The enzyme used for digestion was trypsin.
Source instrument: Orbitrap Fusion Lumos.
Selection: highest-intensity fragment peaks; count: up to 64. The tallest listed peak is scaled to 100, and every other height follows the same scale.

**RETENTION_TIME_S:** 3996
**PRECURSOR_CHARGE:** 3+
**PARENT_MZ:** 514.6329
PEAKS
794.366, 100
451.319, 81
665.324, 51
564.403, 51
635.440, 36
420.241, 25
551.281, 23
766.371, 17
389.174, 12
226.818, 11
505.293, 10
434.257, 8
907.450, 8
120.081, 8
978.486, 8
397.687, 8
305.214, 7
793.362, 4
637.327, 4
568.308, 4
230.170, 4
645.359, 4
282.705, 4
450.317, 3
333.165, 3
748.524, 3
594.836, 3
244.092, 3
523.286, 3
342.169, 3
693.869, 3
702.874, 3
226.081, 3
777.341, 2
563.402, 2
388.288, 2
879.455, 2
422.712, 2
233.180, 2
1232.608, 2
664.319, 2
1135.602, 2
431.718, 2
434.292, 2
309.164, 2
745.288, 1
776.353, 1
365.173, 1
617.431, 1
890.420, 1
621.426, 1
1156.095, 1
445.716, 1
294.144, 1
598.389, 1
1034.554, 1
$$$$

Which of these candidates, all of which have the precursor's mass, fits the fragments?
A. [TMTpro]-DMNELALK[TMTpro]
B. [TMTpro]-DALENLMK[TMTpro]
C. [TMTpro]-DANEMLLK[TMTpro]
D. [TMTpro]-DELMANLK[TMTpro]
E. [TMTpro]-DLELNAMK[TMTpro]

A: [TMTpro]-DMNELALK[TMTpro].

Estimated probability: 0.99
Fragment assignments:
226.081	internal NE-H2O
244.092	internal NE
282.705	y2^2
305.214	whole tag
420.241	b1
434.292	y1-NH3
451.319	y1
523.286	a2
551.281	b2
564.403	y2
617.431	y3-H2O
635.440	y3
637.327	a3
665.324	b3
748.524	y4
766.371	a4
776.353	b4-H2O
777.341	b4-NH3
794.366	b4
879.455	a5
890.420	b5-NH3
907.450	b5
978.486	b6